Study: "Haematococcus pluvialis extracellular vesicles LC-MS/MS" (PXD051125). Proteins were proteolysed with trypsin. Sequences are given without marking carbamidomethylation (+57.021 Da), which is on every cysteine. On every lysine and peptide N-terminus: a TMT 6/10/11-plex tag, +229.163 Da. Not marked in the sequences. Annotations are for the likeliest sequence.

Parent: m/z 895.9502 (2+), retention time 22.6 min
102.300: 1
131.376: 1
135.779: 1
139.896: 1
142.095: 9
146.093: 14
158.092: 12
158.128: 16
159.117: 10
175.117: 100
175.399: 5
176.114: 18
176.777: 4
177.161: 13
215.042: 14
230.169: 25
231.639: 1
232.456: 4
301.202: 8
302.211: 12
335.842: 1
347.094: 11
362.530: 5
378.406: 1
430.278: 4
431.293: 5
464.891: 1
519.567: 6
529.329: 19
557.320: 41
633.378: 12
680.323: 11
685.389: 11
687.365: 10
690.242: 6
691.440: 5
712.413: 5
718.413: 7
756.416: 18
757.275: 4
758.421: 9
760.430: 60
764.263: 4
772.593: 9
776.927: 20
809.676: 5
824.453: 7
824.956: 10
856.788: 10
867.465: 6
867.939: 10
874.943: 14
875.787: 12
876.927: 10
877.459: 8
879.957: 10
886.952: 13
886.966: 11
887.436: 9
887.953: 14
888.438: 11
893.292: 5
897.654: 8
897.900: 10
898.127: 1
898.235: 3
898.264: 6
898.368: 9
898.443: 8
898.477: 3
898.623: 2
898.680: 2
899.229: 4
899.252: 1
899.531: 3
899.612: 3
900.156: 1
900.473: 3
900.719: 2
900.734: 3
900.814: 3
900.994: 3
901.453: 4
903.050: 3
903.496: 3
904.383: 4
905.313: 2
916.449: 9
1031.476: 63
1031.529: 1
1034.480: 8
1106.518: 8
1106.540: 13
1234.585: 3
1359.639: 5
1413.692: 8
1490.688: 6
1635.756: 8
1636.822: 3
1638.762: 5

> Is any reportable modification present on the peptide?
No, nothing to report.

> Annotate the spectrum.
m/z 175.12: y1
m/z 1031.48: b7
m/z 760.43: y7
m/z 557.32: b3
m/z 230.17: tag ion
m/z 529.33: a3
m/z 756.42: b5
m/z 886.95: prec-H2O++
m/z 158.09: y1-NH3
m/z 685.39: b4
m/z 887.44: prec-NH3++
m/z 916.45: b6
m/z 898.44: b6-H2O
m/z 1106.52: y10
m/z 301.20: b1
m/z 1490.69: y13
m/z 1359.64: b10
m/z 1234.59: y11

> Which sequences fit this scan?
AQQQACDQLSASVR (99%)